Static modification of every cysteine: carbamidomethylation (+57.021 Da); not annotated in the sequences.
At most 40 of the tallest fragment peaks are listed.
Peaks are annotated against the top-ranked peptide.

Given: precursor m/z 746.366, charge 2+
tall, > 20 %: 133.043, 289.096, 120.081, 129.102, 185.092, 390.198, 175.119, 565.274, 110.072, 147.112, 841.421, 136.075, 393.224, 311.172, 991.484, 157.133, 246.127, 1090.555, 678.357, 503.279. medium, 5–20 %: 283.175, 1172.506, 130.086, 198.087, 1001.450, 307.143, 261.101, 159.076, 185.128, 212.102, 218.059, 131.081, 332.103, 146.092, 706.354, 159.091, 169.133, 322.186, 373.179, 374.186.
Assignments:
mz,ion
147.112,y1
390.198,y3
503.279,y4
991.484,y8
1090.555,y9
289.096,b3
129.102,y1-H2O
130.086,y1-NH3
261.101,a3
133.043,C(cam) immonium
Possible identities:
- AGCIVCNTLINEK - 0.99
Molecular formula: C61H106N18O21S2; Calculated mass: 1490.7221 Da; Matched intensity: 39%; Backbone bonds with an ion: 6 of 12; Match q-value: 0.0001; From protein: Galectin-8 (LGALS8, O00214); Measured neutral mass: 1490.717 Da; Residues the ladder does not order: A1-C3, C6-L9, N11-E12

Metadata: The biological material was derived from Homo sapiens. The sample: strain: VM-CUB-1; material: cultured cells; genotype: empty vector control; health: urothelial carcinoma; medium: DMEM GlutaMAX with 10% fetal calf serum. The digesting enzyme was trypsin. MS instrument: Q Exactive | fragmentation: HCD.